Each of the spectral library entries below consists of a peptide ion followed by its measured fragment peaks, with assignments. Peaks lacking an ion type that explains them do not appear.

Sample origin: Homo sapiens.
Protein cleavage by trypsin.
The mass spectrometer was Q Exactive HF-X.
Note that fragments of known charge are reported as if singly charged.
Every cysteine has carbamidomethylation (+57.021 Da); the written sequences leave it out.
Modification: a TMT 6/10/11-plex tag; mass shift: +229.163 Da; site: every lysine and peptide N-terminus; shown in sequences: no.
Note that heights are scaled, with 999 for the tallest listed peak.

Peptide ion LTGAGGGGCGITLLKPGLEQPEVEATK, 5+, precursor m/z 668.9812
{133.043, 136} (Imm-C(cam)), {230.171, 999} (intact tag), {376.277, 564} (y1), {397.209, 163} (internal PGLE), {477.325, 403} (y2), {525.269, 165} (internal PGLEQ), {548.362, 392} (y3), {572.363, 200} (b4), {629.384, 296} (b5), {677.405, 294} (y4)
{685.483, 246} (internal TLLK), {686.406, 359} (b6), {743.427, 346} (b7), {776.475, 161} (y5), {800.448, 314} (b8), {1002.571, 235} (y7), {1017.502, 292} (b10), {1815.062, 158} (b15)
Assignment confidence: 0.99

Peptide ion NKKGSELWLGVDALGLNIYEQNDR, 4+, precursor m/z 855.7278
{101.071, 73} (Imm-Q), {102.055, 65} (Imm-E), {136.076, 126} (Imm-Y), {159.092, 84} (Imm-W), {175.120, 290} (y1), {215.140, 86} (internal EL-CO), {228.135, 65} (internal LN), {230.171, 457} (intact tag), {243.135, 76} (internal EL), {532.250, 76} (y4)
{661.293, 78} (y5), {824.357, 222} (y6), {937.441, 62} (y7), {1051.484, 116} (y8), {1221.589, 143} (y10), {1331.831, 187} (b6), {1444.916, 322} (b7), {1602.999, 201} (a8), {1630.996, 411} (b8), {1744.081, 322} (b9)
{1801.102, 458} (b10), {1900.174, 127} (b11), {2015.198, 999} (b12), {2086.238, 328} (b13), {2256.346, 90} (b15)
Assignment confidence: 0.99

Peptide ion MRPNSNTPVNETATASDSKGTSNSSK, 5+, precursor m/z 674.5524
{102.055, 111} (Imm-E), {226.083, 80} (internal NE-H2O), {230.171, 272} (intact tag), {244.093, 88} (internal NE), {376.276, 113} (y1), {463.309, 154} (y2), {550.341, 124} (y3), {664.384, 75} (y4), {751.417, 95} (y5), {909.487, 98} (y7)
{929.484, 124} (b6), {1002.537, 233} (a7), {1012.521, 164} (b7-H2O), {1030.532, 927} (b7), {1109.574, 85} (b8-H2O), {1127.586, 144} (b8), {1198.659, 233} (a9), {1226.654, 999} (b9), {1266.746, 91} (y8), {1340.697, 846} (b10)
{1353.777, 381} (y9), {1468.807, 101} (y10), {1469.740, 100} (b11), {1538.824, 80} (y11-NH3), {1555.839, 539} (y11), {1570.789, 224} (b12), {1626.875, 326} (y12), {1641.824, 72} (b13), {1709.909, 80} (y13-H2O), {1727.923, 356} (y13)
{1798.961, 182} (y14)
Assignment confidence: 0.99